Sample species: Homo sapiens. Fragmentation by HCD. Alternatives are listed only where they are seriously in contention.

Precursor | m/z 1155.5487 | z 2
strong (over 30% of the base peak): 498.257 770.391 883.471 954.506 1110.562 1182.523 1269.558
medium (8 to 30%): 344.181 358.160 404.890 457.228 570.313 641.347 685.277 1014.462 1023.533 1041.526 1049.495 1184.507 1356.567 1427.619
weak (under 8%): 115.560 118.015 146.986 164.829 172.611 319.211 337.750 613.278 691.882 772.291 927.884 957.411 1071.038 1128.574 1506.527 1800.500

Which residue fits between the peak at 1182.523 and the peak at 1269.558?
With a residue mass of 87.032, serine (S) matches the gap of 87.035.

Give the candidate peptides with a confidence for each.
DLEVLAEIASSPAGQTDDPGPLD
Estimated confidence: 99%

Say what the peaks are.
1182.52 y12, 498.26 y5, 954.51 b9, 770.39 b7, 883.47 b8, 1269.56 y13, 1110.56 b11-H2O, 1427.62 y15, 641.35 b6, 344.18 y3, 457.23 b4, 1041.53 b10, 358.16 b3, 1023.53 b10-H2O, 1356.57 y14, 570.31 b5, 957.41 y9, 613.28 y6, 1128.57 b11

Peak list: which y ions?
y3, y5, y6, y9, y12, y13, y14 and y15.

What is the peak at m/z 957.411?
That peak, m/z 957.411, is y9: the last 9 residues (QTDDPGPLD), charge 1+.

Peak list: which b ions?
b3, b4, b5, b6, b7, b8, b9, b10 and b11.

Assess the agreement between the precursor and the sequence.
With a calculated m/z of 1155.5528, the error comes to -3.6 ppm.